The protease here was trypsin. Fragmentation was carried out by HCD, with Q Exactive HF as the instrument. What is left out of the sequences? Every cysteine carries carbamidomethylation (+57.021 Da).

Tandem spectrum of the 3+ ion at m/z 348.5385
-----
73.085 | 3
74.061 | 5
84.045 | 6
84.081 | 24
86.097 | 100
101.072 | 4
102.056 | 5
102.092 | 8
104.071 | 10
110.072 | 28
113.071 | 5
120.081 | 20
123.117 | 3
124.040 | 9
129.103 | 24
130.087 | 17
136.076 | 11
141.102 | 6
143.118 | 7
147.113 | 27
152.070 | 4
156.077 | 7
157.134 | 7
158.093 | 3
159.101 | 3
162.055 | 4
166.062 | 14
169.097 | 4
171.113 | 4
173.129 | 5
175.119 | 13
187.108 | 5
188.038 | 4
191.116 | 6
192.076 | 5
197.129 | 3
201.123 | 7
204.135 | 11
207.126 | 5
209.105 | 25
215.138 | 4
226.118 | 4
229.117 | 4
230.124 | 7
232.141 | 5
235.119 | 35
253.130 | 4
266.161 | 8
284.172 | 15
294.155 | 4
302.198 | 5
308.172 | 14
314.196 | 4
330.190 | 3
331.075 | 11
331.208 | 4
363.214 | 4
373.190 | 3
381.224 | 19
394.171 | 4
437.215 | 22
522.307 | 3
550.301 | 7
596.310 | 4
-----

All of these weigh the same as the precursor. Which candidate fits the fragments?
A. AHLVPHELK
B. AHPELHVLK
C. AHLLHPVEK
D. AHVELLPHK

It is D, AHVELLPHK. Matching b and y ions: 3 for A, 3 for B, 3 for C and 9 for D.

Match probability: 0.99
Peak labels: y1 = 147.113; y1^2 = 74.061; y2 = 284.172; y3 = 381.224; y3^2 = 191.116; b2 = 209.105; b3 = 308.172; b4 = 437.215; b5 = 550.301; y1-H2O = 129.103; y1-NH3 = 130.087; y2-H2O = 266.161; y3-H2O = 363.214; p^2 = 522.307; int. VE-CO = 201.123; int. PH-CO = 207.126; int. VE = 229.117; int. PH = 235.119; Imm-E-H2O = 84.045; Imm-K-NH3 = 84.081; Imm-L/I = 86.097; Imm-E = 102.056; Imm-H = 110.072